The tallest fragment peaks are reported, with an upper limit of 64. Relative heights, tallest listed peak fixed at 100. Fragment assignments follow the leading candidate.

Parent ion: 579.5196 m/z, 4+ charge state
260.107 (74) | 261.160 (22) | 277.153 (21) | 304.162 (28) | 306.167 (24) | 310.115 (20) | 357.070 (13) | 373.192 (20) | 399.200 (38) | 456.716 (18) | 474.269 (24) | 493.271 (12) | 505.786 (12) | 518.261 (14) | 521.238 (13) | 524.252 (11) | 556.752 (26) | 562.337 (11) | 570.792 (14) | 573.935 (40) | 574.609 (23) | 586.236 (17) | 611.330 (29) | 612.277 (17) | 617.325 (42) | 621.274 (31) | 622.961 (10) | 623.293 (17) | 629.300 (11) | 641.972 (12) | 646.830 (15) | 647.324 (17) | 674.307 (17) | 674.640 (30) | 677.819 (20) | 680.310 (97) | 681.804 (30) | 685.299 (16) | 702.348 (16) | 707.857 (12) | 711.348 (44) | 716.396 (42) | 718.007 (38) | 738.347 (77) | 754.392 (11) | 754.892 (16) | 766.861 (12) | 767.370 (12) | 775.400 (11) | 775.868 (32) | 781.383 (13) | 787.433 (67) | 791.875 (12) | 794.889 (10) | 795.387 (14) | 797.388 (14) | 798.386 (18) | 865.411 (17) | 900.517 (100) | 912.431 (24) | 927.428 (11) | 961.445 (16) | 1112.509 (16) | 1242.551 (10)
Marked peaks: 304.162 [y2 +ER], 474.269 [y4 +GL], 611.330 [y5 +H], 306.167 [y5++], 797.388 [y7 +GE], 399.200 [y7++], 912.431 [y8 +D], 456.716 [y8++], 521.238 [y9++ +E], 1112.509 [y10 +A], 556.752 [y10++], 621.274 [y11++ +E], 677.819 [y12++ +I], 791.875 [y14++ +EV], 865.411 [y15++ +F], 622.961 [y16+++ +H], 641.972 [y17+++ +G], 680.310 [y18+++ +N[Deamidated]], 718.007 [y19+++ +L], 277.153 [b2 +YL], 961.445 [b8], 612.277 [y11-H2O++], 629.300 [b11-NH3++], 310.115 [int N[Deamidated]GH], 623.293 [y16+++ 13C]
ID: YLN[Deamidated]GHFEVIEAEDGEHGLER - 95%
Molecular formula: C101H147N27O36 | Theoretical neutral mass: 2314.0502 Da | Error: -0.4 ppm | Share of listed intensity explained: 38% | Cleavages seen: 15 of 19 | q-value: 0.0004 | Protein: histidine kinase (MXAN_0733, Q1DEC4) | Position in protein: 878-897 | Order not shown by the fragments: E7-V8, G14-E15, G17-L18, E19-R20

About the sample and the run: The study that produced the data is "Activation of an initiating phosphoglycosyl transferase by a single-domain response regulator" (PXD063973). This sample is of Myxococcus xanthus DK 1622 origin. Recorded for this sample: strain: DK1622 background; material: cells. The sample was digested using trypsin. Acquisition: HCD on Orbitrap Exploris 480.